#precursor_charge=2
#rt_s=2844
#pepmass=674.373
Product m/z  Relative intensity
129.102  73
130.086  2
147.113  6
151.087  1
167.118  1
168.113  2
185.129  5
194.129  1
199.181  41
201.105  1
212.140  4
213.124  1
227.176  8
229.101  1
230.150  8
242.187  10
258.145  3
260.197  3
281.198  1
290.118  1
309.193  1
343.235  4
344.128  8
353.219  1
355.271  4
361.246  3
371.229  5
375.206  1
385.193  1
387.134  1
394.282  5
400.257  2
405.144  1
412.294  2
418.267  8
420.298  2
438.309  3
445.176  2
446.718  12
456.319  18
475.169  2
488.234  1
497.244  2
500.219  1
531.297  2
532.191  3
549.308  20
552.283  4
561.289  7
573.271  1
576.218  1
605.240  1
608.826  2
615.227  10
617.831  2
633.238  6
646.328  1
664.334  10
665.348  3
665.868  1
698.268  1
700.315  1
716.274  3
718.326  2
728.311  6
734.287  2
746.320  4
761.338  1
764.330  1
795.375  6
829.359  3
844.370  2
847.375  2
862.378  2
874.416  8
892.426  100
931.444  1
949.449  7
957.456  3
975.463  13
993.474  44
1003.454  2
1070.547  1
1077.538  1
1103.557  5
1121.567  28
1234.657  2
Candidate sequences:
- IIKTPMDMGTIK - high
Elemental formula: C59H106N14O17S2
Monoisotopic mass: 1346.7302 Da
Intensity explained: 83%
Bonds covered: 11 of 11
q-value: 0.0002
Protein match: Bromodomain-containing protein 4 (BRD4, O60885)
Protein's organism: Homo sapiens
Marked peaks:
mz,ion
892.426,y(8)
129.102,y(1)-H2O
993.474,y(9)
199.181,a(2)
1121.567,y(10)
549.308,y(5)
456.319,b(4)
975.463,y(9)-H2O
446.718,y(8)²⁺
664.334,y(6)
242.187,y(2)-H2O
344.128,int. PMD
874.416,y(8)-H2O
227.176,b(2)
230.150,int. KT
418.267,y(4)
561.289,y(10)²⁺
633.238,int. PMDMGT
795.375,y(7)
147.113,y(1)
1103.557,y(10)-H2O
355.271,b(3)
212.140,int. KT-H2O
343.235,y(3)-H2O
552.283,y(10)-H2O²⁺
532.191,int. PMDMG
260.197,y(2)
361.246,y(3)
438.309,b(4)-H2O
445.176,int. TPMD
130.086,y(1)-NH3
475.169,int. PMDM
608.826,y(11)-H2O²⁺
497.244,y(9)²⁺
531.297,y(5)-H2O
1234.657,y(11)
617.831,y(11)²⁺
400.257,y(4)-H2O
488.234,y(9)-H2O²⁺
290.118,int. MGT
405.144,int. DMGT
646.328,y(6)-H2O
229.101,int. PM
1070.547,b(10)-H2O
201.105,int. PM-CO

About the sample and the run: Sampled organism(s): Homo sapiens. Sample conditions: strain: HEK293T; material: Myc-BRD4 immunoprecipitate gel band; genotype: overexpression of Myc-BRD4. Protein digestion was performed with trypsin. Tandem mass spectra were obtained on Orbitrap Fusion Lumos by means of HCD fragmentation.